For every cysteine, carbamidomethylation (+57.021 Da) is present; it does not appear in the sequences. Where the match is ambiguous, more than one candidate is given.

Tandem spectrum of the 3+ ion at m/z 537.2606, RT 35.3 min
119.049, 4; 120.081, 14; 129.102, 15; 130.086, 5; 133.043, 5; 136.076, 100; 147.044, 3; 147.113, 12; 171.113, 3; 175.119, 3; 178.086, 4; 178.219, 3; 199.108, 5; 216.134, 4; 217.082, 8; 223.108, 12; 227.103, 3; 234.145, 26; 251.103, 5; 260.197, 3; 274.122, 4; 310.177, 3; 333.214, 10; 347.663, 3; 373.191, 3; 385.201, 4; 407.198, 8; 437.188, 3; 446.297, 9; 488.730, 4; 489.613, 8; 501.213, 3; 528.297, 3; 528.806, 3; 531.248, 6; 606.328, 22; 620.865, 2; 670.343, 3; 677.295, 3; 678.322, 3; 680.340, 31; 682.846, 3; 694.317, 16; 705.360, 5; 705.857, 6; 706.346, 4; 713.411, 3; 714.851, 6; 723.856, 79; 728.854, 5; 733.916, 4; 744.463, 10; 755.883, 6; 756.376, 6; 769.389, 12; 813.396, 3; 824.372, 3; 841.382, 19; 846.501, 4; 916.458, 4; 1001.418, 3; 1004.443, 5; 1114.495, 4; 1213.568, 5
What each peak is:
y1 147.113
y2 234.145
y3 333.214
y4 446.297
y5 606.328
y6 769.389
y6++ 385.201
y7 916.458
y11++ 680.340
y12++ 723.856
b2 251.103
b6 694.317
b6++ 347.663
b7 841.382
b8 1004.443
y1-H2O 129.102
y1-NH3 130.086
y2-H2O 216.134
y12-H2O++ 714.851
b6-NH3 677.295
a2 223.108
a7 813.396
internal TD 217.082
internal CL 274.122
internal CLV 373.191
internal YCL 437.188
F immonium 120.081
C(cam) immonium 133.043
Y immonium 136.076
Leading candidate: YSARTDFYCLVSK, high
Modified residues: only the fixed ones
Formula: C72H108N18O22S
Calculated mass: 1608.7606 Da
Precursor mass error: -0.4 ppm
Intensity explained: 75%
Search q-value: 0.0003
Measured neutral mass: 1608.760 Da
Cleavage: one end was not made by the enzyme
Residues the ladder does not order: A3-D6

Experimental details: Sample conditions: run type: standard; material: synthetic tryptic peptide pool. Spectra were acquired by HCD fragmentation; the instrument was Orbitrap Fusion ETD. Sample: chemically synthesised peptides.